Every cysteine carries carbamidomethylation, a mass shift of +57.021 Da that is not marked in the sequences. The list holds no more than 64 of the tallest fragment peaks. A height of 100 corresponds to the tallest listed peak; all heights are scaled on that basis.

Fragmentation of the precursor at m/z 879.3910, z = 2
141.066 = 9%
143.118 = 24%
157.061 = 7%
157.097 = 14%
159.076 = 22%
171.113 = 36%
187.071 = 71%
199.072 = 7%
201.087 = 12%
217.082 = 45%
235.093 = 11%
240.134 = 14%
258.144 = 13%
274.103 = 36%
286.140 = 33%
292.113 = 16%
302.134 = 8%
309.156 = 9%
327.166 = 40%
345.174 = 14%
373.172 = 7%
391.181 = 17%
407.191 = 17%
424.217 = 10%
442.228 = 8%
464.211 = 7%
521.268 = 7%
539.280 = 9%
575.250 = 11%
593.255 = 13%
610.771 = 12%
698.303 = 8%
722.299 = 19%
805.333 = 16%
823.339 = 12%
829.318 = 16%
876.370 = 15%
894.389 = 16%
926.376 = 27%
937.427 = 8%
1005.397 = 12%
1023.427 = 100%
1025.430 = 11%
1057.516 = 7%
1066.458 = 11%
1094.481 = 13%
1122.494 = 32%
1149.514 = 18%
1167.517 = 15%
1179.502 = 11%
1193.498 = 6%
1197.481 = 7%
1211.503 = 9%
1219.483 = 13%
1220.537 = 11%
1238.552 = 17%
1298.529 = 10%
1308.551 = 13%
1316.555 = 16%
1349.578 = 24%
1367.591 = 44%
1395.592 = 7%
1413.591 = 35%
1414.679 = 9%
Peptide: AVSSPPPN[Deamidated]GEETAEVGES
ID confidence: strong
Formula: C72H112N18O33
Calculated monoisotopic mass: 1756.7639 Da
Error: +2.0 ppm
Share of listed intensity explained: 64%
Cleavages seen: 12 of 17
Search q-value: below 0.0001
Species: Sordaria macrospora
Order not shown by the fragments: A1-V2, P7-E10, E17-S18
Interpreted peaks: a(2) 143.118, int VG 157.097, int GE-CO 159.076, b(2) 171.113, int GE 187.071, int AE 201.087, y(2)-H2O 217.082, y(2) 235.093, b(3)-H2O 240.134, b(3) 258.144, y(3)-H2O 274.103, int EVG 286.140, y(3) 292.113, int ETA 302.134, b(4)-H2O 327.166, b(4) 345.174, y(4)-H2O 373.172, y(4) 391.181, int PPPN[Deamidated] 407.191, b(5)-H2O 424.217, b(5) 442.228, int PPPN[Deamidated]G 464.211, b(6)-H2O 521.268, b(6) 539.280, int PPPN[Deamidated]GE 593.255, b(10) 937.427, b(11) 1066.458, b(12)-H2O 1149.514, b(12) 1167.517, y(12) 1219.483, b(13)-H2O 1220.537, b(13) 1238.552, y(13)-H2O 1298.529, y(13) 1316.555, b(14)-H2O 1349.578, b(14) 1367.591, y(14)-H2O 1395.592, y(14) 1413.591

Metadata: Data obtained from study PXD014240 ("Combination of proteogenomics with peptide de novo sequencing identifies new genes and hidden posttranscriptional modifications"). This sample is of Sordaria macrospora origin. Recorded for this sample: strain: R19027 (wild type); genotype: wild type; genome: PRJNA391581; material: mycelium; time: 7 days; medium: BMM liquid medium; method: trypsin digestion, pH 8. The peptides come from proteins digested with trypsin.